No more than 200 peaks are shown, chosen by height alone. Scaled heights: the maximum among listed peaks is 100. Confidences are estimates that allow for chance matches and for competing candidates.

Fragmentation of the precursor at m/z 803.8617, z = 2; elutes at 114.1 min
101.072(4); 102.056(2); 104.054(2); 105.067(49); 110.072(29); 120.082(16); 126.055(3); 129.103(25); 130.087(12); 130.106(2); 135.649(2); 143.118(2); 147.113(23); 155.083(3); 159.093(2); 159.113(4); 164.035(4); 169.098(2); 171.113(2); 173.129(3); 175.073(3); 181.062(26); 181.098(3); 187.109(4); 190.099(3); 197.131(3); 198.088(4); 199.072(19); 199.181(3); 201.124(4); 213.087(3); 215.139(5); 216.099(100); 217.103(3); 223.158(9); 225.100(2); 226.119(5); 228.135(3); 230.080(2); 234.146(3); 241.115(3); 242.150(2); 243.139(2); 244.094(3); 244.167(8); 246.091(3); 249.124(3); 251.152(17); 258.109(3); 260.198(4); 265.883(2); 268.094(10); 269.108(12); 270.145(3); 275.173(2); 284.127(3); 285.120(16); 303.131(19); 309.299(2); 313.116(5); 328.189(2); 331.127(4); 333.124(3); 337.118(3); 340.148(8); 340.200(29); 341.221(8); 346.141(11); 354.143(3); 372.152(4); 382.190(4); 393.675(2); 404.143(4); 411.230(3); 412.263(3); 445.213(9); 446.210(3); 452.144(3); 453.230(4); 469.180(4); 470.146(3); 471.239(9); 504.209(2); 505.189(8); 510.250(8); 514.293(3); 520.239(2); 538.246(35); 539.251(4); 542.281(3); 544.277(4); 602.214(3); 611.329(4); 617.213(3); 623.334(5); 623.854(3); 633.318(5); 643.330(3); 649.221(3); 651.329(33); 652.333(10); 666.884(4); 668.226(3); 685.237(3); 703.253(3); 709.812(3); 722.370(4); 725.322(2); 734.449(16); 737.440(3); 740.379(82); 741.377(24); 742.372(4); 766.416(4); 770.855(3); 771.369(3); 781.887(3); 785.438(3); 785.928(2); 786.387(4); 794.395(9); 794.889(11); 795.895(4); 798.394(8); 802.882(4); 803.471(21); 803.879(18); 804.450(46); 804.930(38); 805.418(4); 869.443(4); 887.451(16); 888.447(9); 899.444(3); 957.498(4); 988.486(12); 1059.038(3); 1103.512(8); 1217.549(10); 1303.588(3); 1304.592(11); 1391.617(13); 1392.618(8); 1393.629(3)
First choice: SQSSNDTFPTAMHIA
Estimated confidence: 90%
Calculated monoisotopic mass: 1605.7093 Da
Explained intensity: 51%
Cleavages seen: 11 of 14
Protein match: Fumarate hydratase, mitochondrial (FH, P07954)
Position in protein: 184-198
Organism: Homo sapiens
Precursor neutral mass: 1605.709 Da
Order not shown by the fragments: S1-Q2, H13-A15
Fragment matches: 216.099 b2; 740.379 y7; 538.246 int(PTAMH); 651.329 int(PTAMHI); 110.072 imm(H); 340.200 y3; 741.377 y7 iso1; 303.131 b3; 199.072 b2-NH3; 251.152 int(HI); 285.120 b3-H2O; 887.451 y8; 120.082 imm(F); 1391.617 y13; 988.486 y9; 269.108 int(MH); 1304.592 y12; 652.333 int(PTAMHI) iso1; 1217.549 y11; 888.447 y8 iso1; 471.239 y4; 223.158 int(HI-CO); 1392.618 y13 iso1; 1103.512 y10; 313.116 int(NDT-H2O); 539.251 int(PTAMH) iso1; 101.072 imm(Q); 453.230 y4-H2O; 331.127 int(NDT); 198.088 b2-H2O; 869.443 y8-H2O; 372.152 b4-H2O; 404.143 int(SSND); 382.190 int(MHI); 722.370 y7-H2O; 542.281 y5; 249.124 int(TF); 703.253 b7-NH3; 175.073 int(SS); 602.214 b6-NH3; 1393.629 y13 iso2; 270.145 int(PTA); 241.115 int(MH-CO); 643.330 y6; 217.103 b2 iso1; 104.054 imm(M); 504.209 b5

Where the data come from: Source species: Homo sapiens. Fragmentation was carried out by HCD.